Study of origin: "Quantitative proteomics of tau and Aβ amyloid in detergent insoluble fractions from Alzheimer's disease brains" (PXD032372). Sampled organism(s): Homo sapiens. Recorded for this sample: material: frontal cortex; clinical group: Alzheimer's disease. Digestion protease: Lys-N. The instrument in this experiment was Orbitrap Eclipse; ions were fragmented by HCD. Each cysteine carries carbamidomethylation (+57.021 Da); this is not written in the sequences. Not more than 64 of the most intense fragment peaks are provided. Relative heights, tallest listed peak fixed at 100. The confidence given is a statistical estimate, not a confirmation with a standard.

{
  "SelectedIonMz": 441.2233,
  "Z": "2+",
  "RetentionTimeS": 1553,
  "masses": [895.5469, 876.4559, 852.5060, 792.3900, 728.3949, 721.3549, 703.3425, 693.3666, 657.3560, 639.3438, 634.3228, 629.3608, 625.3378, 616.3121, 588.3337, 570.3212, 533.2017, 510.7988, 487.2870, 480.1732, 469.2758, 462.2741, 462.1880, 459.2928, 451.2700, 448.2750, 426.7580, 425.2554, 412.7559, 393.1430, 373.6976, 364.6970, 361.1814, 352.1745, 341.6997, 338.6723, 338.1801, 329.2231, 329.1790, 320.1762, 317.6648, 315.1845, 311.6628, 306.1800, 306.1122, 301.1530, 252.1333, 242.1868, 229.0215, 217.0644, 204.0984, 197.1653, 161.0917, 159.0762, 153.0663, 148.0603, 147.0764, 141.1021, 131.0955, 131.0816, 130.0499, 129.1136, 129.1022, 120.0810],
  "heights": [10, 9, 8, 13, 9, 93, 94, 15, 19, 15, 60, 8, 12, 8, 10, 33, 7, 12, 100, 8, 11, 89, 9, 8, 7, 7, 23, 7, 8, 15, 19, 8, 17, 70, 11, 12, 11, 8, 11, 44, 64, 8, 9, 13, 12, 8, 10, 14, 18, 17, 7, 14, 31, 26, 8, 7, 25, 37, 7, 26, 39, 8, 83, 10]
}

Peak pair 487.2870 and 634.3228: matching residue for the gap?
Measured gap 147.0358 versus residue mass 147.0354: a match to methionine (M) with oxidation.

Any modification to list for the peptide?
Yes. On the peptide: oxidation on M6.

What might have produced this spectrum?
KLSSAM[Oxidation]SAA
How sure: 99%

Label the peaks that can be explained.
b5 (487.2870), b7-H2O (703.3425), b7 (721.3549), b7-H2O++ (352.1745), b6++ (317.6648), b6 (634.3228), b6-CH4SO (570.3212), y2 (161.0917), int SA (159.0762), int SA-CO (131.0816), b7-CH4SO (657.3560), b7++ (361.1814), int SSAM[Oxidation] (393.1430), b2 (242.1868), b8 (792.3900), int SAM[Oxidation] (306.1122), b5-H2O (469.2758), b8-CH4SO (728.3949), b6-H2O (616.3121), a5 (459.2928)

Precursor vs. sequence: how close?
Calc. m/z 441.2235, error -0.4 ppm.